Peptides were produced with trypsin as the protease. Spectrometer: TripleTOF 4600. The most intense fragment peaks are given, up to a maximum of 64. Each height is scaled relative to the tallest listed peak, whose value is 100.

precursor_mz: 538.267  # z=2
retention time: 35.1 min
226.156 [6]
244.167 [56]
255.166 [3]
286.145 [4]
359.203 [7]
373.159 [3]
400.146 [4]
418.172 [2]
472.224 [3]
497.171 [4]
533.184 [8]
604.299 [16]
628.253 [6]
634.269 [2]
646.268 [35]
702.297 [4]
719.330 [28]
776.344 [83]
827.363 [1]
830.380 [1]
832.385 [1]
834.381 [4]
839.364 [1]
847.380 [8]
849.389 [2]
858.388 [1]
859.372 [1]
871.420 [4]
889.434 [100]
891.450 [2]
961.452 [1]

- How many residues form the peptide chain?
  The peptide is 11 residues long.

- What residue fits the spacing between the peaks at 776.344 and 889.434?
  A gap of 113.090 fits leucine or isoleucine (L/I), residue mass 113.084.

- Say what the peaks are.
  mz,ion
889.434,y9
776.344,y8
244.167,y2
719.330,y7
604.299,y6
226.156,y2-18
286.145,int(IGD)
871.420,y9-18
702.297,y7-17
832.385,b9

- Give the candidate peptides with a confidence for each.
  SVIGDSSADPK
Confidence: high, 99%

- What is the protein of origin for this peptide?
  2-oxoadipate dehydrogenase complex component E1 (dhtkd1, Q6P286), residues 798 to 808.

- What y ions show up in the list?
  y2, y6, y7, y8 and y9.

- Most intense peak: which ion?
  m/z 889.434 = y9; the last 9 residues (IGDSSADPK), charge 1+.